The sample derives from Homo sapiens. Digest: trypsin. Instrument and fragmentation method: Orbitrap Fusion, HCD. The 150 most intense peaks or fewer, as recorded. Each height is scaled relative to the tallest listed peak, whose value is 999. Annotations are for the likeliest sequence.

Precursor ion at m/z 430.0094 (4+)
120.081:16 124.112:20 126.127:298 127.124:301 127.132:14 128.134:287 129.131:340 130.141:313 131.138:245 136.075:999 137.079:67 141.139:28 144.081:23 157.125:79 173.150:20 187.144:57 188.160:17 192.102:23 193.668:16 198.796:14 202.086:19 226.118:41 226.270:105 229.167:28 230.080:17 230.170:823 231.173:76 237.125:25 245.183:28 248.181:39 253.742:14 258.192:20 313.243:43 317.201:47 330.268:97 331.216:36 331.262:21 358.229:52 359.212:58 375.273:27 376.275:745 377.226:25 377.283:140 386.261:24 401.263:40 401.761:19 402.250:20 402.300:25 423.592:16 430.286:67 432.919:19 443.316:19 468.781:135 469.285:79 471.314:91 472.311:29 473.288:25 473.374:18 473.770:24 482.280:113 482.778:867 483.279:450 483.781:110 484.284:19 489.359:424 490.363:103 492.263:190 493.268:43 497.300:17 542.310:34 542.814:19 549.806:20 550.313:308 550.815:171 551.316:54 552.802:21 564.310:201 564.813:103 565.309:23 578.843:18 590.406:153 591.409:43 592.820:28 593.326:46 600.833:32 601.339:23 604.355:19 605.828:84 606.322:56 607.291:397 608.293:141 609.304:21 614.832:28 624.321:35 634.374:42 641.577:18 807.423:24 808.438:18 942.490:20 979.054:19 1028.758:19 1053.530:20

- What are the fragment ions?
  136.075 immonium Y, 482.778 b4++, 230.170 intact tag, 376.275 y1, 483.279 b4++ M+1, 489.359 y2, 607.291 b3, 129.131 reporter ion, 130.141 reporter ion, 127.124 reporter ion, 126.127 reporter ion, 128.134 reporter ion, 131.138 reporter ion, 564.310 b5++, 492.263 b2, 590.406 y3, 608.293 b3 M+1, 483.781 b4++ M+2, 490.363 y2 M+1, 564.813 b5++ M+1, 605.828 b6-H2O++, 231.173 intact tag M+1, 137.079 immonium Y M+1, 606.322 b6-NH3++, 591.409 y3 M+1, 493.268 b2 M+1, 614.832 b6++, 245.183 y2++, 473.288 int DK[TMT6plex], 473.770 b4-H2O++, 565.309 b5++ M+2, 484.284 b4++ M+3, 120.081 immonium F, 127.132 reporter ion

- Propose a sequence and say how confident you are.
  [TMT6plex]-FDDK[TMT6plex]YTLK[TMT6plex]
Est. probability: 98%

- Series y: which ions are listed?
  y1, y2 and y3.

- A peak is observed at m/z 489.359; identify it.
  The ion y2 gives the peak at m/z 489.359; it corresponds to the last 2 residues (LK), charge 1+.

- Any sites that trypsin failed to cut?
  1, on the C-terminal side of K4.